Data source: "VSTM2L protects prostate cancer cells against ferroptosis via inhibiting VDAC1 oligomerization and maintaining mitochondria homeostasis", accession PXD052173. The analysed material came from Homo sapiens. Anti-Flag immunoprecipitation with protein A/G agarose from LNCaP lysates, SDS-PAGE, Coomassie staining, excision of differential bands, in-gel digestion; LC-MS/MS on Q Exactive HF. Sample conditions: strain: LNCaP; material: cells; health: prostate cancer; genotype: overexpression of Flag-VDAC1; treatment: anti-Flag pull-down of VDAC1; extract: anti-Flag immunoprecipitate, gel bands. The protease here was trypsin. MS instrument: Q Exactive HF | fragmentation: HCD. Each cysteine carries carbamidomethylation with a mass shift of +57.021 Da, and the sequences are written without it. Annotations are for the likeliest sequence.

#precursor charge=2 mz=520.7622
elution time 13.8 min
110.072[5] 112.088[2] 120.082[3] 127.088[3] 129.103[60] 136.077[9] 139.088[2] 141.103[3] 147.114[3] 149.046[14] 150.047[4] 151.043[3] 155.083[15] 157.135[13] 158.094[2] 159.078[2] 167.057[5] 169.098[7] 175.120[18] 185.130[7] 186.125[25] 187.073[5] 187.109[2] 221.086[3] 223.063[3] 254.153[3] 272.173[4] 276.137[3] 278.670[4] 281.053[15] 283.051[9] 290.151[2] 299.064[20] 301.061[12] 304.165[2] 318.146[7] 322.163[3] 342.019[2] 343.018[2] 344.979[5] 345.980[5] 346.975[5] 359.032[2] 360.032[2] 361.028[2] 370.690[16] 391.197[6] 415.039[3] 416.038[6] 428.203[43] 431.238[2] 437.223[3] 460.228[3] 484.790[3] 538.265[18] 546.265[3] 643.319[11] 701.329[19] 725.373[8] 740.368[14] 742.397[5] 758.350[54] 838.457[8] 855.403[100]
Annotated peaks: imm R-NH3 112.088; imm F 120.082; int. PG-CO 127.088; imm Y 136.077; int. PG 155.083; y1-NH3+ 158.094; b2-NH3+ 169.098; y1+ 175.120; b2+ 186.125; y2+ 304.165; int. PGY 318.146; y3+ 391.197; y7++ 428.203; y4+ 538.265; y5+ 701.329; y6+ 758.350; y7+ 855.403
Ranking:
1. GKPGYFSER [99%]
Modified residues: none | Elemental formula: C47H69N13O14 | Monoisotopic mass: 1039.5087 Da | Mass error: +1.1 ppm | Cleavages seen: 7 of 8 | Protein: ATP-dependent RNA helicase DDX3Y (DDX3Y, O15523) | Residues the ladder does not order: G1-K2